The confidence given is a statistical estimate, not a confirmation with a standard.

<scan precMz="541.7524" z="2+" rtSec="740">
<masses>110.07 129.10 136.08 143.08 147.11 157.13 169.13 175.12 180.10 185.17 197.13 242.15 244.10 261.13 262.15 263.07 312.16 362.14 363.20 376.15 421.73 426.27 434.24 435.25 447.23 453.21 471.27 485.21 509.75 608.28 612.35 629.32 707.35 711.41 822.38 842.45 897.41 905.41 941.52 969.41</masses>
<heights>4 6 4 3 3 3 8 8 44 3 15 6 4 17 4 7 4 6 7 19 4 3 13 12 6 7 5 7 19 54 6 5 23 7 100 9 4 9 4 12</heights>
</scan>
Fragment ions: 175.12 y1; 197.13 b2-CH4SO; 261.13 b2; 262.15 y2; 263.07 M(ox)D internal; 312.16 b3-CH4SO; 362.14 M(ox)DV internal; 363.20 y3; 376.15 b3; 434.24 y4; 453.21 y8-CH4SO++; 485.21 y8++; 509.75 precursor-CH4SO++; 608.28 y5; 707.35 y6; 822.38 y7; 905.41 y8-CH4SO; 969.41 y8
Candidate sequences:
  LM(ox)DVC(pam)ATSR, 0.90
PTMs: oxidation on M2 and propionamide on C5; Formula: C42H75N13O16S2; Theoretical neutral mass: 1081.4896 Da; Mass error: +0.6 ppm; Share of listed intensity explained: 69%; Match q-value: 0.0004; Protein's organism: Homo sapiens; Precursor neutral mass: 1081.490 Da

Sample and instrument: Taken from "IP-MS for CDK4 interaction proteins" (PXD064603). Organism: Homo sapiens. The sample: strain: HEK-293T; material: cells; genotype: Flag-CDK4 overexpression; treatment: anti-Flag immunoprecipitation; time: 48 h after transfection; extract: Flag M2-agarose pull-down, SDS-PAGE. Proteins were proteolysed with trypsin. Which instrument and fragmentation? Orbitrap Fusion Lumos and HCD.